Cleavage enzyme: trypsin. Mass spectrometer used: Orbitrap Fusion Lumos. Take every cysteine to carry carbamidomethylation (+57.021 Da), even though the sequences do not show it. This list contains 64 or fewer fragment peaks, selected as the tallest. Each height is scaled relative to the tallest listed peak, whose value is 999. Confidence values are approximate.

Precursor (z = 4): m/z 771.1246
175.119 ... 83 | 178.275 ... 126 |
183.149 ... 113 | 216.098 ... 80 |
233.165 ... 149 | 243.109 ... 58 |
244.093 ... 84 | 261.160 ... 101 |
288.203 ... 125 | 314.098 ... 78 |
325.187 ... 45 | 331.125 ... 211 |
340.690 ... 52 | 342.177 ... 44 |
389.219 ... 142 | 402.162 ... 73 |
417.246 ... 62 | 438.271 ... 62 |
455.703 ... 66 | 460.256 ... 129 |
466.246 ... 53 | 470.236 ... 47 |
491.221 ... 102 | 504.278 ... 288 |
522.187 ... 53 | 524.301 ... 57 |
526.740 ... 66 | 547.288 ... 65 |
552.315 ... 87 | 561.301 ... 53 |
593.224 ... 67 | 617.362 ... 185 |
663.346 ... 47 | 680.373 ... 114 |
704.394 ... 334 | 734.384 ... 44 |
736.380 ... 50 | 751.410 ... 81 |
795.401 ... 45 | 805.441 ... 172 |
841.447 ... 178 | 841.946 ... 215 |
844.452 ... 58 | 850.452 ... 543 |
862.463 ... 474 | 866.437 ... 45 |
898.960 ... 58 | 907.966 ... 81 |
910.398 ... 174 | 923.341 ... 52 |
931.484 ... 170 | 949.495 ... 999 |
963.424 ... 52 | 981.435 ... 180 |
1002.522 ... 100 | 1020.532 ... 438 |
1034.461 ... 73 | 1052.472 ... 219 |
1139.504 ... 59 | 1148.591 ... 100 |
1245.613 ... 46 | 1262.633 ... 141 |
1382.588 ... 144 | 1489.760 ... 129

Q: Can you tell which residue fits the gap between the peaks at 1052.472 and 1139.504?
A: The spacing comes out at 87.032. That corresponds to serine (S), residue mass 87.032.

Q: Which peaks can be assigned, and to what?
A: 175.119 (y1 +R), 288.203 (y2 +I), 417.246 (y3 +E), 504.278 (y4 +S), 617.362 (y5 +L), 704.394 (y6 +S), 805.441 (y7 +T), 862.463 (y8 +G), 949.495 (y9 +S), 1020.532 (y10 +A), 1148.591 (y11 +Q), 1262.633 (y12 +N), 1489.760 (y15 +GGL), 850.452 (y17^2 +PI), 907.966 (y18^2 +D), 261.160 (b2 +LF), 389.219 (b3 +Q), 460.256 (b4 +A), 547.288 (b5 +S), 910.398 (b8 +TM(ox)D), 981.435 (b9 +A), 1052.472 (b10 +A), 1139.504 (b11 +S), 1382.588 (b13 +QD), 844.452 (y8-18), 931.484 (y9-18), 466.246 (y9-18^2), 1002.522 (y10-18), 1245.613 (y12-17), 736.380 (y15-18^2), 841.447 (y17-18^2), 841.946 (y17-17^2), 898.960 (y18-18^2), 963.424 (b9-18), 1034.461 (b10-18), 233.165 (a2), 216.098 (internal-SQ), 243.109 (internal-NQ), 244.093 (internal-QD), 325.187 (internal-PIGG), 331.125 (internal-SQD), 342.177 (internal-GGLN), 402.162 (internal-ASQD), 438.271 (internal-PIGGL), 552.315 (internal-PIGGLN)

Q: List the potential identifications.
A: LFQASTM(ox)DAASQDPIGGLNQASGTSLSEIR, 0.99

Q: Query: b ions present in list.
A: b2, b3, b4, b5, b8, b9, b10, b11 and b13.

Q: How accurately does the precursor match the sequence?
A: Since the calculated m/z is 771.1253, the error works out to -0.9 ppm.